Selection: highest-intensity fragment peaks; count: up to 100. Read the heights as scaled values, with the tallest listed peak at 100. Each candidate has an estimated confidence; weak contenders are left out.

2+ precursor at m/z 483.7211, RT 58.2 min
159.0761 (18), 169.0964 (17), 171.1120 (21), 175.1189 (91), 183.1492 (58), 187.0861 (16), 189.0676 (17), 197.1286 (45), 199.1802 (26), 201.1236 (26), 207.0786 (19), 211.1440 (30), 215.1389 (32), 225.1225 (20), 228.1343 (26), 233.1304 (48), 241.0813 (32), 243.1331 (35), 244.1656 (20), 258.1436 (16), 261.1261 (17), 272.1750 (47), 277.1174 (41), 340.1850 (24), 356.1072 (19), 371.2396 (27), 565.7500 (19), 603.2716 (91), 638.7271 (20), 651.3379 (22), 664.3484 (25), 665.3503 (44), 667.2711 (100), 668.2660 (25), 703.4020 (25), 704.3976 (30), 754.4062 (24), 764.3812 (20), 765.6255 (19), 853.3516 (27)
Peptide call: LWTM[+15.9949]EDR (confidence 0.95)
Modified residues: oxidation on M4
Mass error: -0.0 ppm
Bond coverage: 3 of 6
Source protein: SoxAX cytochrome complex subunit A (aq_1807, O67673)
Protein positions: 203-209
Taxon: Aquifex aeolicus
Neutral mass: 965.428 Da
Explained peaks:
  175.1189 y1
  272.1750 a2
  603.2716 y5-CH4SO
  667.2711 y5
  853.3516 y6

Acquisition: Source species: Aquifex aeolicus. Recorded for this sample: strain: VF5; material: cells; medium: SME mineral medium with thiosulfate under H2/CO2; time: late exponential phase; extract: total protein extract (5% SDS), S-Trap digestion. Peptides were produced with trypsin as the protease. Mass spectrometer: Q Exactive. Fragmentation method: HCD.